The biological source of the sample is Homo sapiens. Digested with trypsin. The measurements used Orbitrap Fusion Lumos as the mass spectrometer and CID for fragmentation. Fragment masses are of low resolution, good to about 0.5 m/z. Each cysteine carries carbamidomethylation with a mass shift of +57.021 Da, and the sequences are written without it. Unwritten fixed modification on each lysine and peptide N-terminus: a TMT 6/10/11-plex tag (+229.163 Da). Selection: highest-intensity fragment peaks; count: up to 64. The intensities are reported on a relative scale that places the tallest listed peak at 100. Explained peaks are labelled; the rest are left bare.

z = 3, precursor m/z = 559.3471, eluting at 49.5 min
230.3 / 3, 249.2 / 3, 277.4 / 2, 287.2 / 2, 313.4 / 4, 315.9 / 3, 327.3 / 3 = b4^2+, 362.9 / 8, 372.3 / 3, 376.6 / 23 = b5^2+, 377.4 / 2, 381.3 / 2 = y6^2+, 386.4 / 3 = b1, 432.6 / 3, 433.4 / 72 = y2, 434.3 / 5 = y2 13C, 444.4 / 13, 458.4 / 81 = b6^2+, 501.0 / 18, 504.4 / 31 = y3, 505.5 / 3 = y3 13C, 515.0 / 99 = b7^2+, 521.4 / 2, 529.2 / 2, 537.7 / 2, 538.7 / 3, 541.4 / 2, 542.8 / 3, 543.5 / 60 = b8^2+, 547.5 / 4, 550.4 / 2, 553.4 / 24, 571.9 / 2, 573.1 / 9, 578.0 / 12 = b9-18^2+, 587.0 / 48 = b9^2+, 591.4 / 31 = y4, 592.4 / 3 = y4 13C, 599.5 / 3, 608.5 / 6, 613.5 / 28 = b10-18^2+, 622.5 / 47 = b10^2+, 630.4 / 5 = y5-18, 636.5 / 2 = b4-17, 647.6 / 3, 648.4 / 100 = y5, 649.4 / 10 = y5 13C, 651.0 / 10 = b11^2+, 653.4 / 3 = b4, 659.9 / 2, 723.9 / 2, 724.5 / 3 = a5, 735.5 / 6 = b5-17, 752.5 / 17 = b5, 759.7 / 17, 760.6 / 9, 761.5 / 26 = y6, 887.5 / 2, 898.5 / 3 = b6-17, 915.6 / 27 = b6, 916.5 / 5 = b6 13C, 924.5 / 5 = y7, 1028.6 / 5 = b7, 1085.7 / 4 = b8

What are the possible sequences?
RPAVVYIGSAGK [near certain, 99%]

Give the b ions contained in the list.
b1, b4, b5, b6, b7, b8, b9, b10 and b11.